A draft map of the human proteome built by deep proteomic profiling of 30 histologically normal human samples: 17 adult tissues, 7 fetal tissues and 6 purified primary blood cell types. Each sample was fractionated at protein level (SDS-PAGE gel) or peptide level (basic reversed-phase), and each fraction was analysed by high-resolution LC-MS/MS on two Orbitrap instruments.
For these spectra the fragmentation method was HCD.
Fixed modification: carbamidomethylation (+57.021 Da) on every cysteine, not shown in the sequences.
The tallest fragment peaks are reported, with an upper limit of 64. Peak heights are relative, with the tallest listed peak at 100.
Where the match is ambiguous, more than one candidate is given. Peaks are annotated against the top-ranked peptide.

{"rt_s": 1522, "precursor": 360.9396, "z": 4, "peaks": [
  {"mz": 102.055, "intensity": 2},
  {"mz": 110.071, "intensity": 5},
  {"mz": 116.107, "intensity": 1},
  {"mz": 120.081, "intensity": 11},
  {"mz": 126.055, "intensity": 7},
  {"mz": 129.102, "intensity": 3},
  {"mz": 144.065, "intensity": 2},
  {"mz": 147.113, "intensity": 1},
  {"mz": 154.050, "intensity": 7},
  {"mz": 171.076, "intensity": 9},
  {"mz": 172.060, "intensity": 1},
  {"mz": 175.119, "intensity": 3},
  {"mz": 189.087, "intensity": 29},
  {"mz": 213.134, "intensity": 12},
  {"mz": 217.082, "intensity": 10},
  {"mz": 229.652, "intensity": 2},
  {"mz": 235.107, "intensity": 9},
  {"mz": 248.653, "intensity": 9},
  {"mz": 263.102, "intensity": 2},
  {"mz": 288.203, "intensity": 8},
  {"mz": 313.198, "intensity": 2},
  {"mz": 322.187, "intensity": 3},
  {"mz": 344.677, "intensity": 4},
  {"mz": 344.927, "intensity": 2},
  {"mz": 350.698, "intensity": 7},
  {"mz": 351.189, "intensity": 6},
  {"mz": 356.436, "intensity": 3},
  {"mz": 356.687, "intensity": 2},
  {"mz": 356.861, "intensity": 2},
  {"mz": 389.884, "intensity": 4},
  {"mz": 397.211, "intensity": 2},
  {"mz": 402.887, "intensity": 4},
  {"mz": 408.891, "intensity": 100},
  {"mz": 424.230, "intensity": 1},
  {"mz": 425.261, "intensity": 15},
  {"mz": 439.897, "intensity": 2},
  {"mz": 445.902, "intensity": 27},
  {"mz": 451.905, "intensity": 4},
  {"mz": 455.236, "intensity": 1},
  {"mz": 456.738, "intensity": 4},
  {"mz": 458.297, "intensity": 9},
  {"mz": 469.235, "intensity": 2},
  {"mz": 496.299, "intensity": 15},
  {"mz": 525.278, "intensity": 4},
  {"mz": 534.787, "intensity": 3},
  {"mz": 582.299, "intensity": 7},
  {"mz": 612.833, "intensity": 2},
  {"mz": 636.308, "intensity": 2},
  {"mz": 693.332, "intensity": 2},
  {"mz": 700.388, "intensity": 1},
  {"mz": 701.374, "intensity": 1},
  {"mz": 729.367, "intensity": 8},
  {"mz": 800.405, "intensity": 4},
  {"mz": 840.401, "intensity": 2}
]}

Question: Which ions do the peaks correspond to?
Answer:
- 175.119: y1
- 288.203: y2
- 425.261: y3
- 213.134: y3^2
- 496.299: y4
- 248.653: y4^2
- 322.187: y5^2
- 700.388: y6
- 350.698: y6^2
- 456.738: y8^2
- 534.787: y9^2
- 356.861: y9^3
- 389.884: y10^3
- 612.833: y11^2
- 408.891: y11^3
- 451.905: y12^3
- 217.082: b2
- 189.087: a2
- 356.436: precursor-H2O^4
- 313.198: internal GVR
- 102.055: Imm-E
- 110.071: Imm-H
- 120.081: Imm-F
- 356.687: precursor-H2O^4 iso1

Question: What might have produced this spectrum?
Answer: SEGVRPDGFAHIR, probability 99%